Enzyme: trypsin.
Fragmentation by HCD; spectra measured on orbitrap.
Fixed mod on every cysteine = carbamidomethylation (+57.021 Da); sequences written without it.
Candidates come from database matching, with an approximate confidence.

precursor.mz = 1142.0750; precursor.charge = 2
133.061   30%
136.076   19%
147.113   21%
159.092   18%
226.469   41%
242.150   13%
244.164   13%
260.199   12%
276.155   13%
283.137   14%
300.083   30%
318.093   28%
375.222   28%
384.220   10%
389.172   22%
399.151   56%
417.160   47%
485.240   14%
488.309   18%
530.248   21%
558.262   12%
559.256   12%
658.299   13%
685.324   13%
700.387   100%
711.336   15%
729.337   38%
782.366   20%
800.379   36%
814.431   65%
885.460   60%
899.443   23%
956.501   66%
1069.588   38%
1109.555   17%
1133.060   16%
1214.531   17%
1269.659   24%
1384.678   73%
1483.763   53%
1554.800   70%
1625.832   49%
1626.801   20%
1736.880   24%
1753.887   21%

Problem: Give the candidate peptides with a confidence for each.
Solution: DDSVIQAAVDEALAANPDIVEK, firm, 99%

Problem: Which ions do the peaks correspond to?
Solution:
y1	147.11
internal-IQ	242.15
y2	276.16
internal-ANP	283.14
b3-H2O	300.08
b3	318.09
y3	375.22
internal-IQAA	384.22
b4-H2O	399.15
b4	417.16
y4	488.31
b5	530.25
b6	658.30
y6	700.39
b7-H2O	711.34
b7	729.34
b8-H2O	782.37
b8	800.38
y7	814.43
y8	885.46
b9	899.44
y9	956.50
y10	1069.59
parent-H2O^2+	1133.06
b12	1214.53
y12	1269.66
y13	1384.68
y14	1483.76
y15	1554.80
y16	1625.83
y17-NH3	1736.88
y17	1753.89

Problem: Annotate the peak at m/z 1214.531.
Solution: That's b12 at m/z 1214.531, in other words the first 12 residues (DDSVIQAAVDEA), charge 1+.

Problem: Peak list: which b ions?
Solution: b3, b4, b5, b6, b7, b8, b9 and b12.